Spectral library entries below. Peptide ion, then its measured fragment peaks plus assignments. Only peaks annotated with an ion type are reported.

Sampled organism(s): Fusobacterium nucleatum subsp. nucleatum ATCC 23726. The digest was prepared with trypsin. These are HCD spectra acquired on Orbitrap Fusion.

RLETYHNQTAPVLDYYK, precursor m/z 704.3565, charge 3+
169.134 25 internal PV-28
197.129 27 internal PV
310.177 43 y(2)
400.707 50 b(6)^2
425.240 67 internal PVLD
457.729 68 b(7)^2
473.240 33 y(3)
500.283 22 b(4)
521.758 45 b(8)^2
563.277 61 b(9)-18^2
598.795 32 b(10)-18^2
599.294 36 b(10)-18^2+i
607.801 29 b(10)^2
635.353 45 a(5)
663.348 100 b(5)
701.352 26 y(5)
772.411 19 a(6)
800.408 51 b(6)
897.473 57 y(7)
1214.592 22 b(10)
ID confidence: very high, 98%

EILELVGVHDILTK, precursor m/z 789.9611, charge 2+
147.113 21 y(1)
199.181 20 internal IL-28
215.139 97 a(2)
225.124 13 b(2)-18
227.176 14 internal IL
243.134 100 b(2)
248.161 20 y(2)
253.094 13 internal HD
338.208 25 b(3)-18
356.219 31 b(3)
366.178 11 internal HDI
409.184 22 internal GVHD
467.251 12 b(4)-18
474.330 11 y(4)
479.263 9 internal HDIL
485.262 23 b(4)
589.357 10 y(5)
726.417 22 y(6)
882.508 46 y(8)
981.576 26 y(9)
1094.659 13 y(10)
1223.702 10 y(11)
ID confidence: very high, 99%

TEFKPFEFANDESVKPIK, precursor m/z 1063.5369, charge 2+
183.149 19 internal PI-28
203.103 27 a(2)
211.144 13 internal PI
217.134 9 internal PF-28
231.098 100 b(2)
245.129 11 internal PF
260.197 13 y(2)
276.171 93 internal FK
339.240 9 y(3)-18
357.251 63 y(3)
374.172 24 internal PFE
378.167 18 b(3)
485.346 24 y(4)
521.240 11 internal PFEF
592.278 10 internal PFEFA
671.448 10 y(6)
800.490 13 y(7)
810.922 8 y(14)^2
811.423 9 y(14)^2+i
1029.561 11 y(9)
1100.598 14 y(10)
1247.665 15 y(11)
1376.709 8 y(12)
1620.829 63 y(14)
ID confidence: high, 90%